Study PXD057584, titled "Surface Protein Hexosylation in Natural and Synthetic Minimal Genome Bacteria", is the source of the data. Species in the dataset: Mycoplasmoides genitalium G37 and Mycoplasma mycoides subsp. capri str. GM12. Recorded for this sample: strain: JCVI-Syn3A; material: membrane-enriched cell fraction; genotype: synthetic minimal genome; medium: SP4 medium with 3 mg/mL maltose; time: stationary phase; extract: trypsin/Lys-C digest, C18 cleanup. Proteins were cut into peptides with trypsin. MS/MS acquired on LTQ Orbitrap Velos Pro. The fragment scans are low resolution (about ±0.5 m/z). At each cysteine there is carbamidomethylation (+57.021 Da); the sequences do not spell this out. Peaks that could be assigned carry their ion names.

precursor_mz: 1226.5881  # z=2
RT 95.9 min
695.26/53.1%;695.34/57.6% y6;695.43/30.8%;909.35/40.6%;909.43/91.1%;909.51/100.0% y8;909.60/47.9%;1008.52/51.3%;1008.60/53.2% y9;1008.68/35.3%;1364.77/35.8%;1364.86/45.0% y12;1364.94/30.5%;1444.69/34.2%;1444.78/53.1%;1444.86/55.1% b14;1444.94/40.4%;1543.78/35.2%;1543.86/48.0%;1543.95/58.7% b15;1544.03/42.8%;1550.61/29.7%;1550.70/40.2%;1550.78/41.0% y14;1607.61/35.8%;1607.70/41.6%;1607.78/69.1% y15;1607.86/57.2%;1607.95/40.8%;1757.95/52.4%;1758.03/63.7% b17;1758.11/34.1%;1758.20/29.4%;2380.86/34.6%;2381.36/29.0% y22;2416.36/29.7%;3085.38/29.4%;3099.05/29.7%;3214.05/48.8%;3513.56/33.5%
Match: AAAIIEYLGGEENIVDVDSCASR (0.90)
Mods: only the fixed ones; Calculated monoisotopic mass: 2451.1588 Da; Explained intensity: 32%; Order not fixed by the main ion series: A2-L8, G10-E11, E12-I14, D16-V17, D18-R23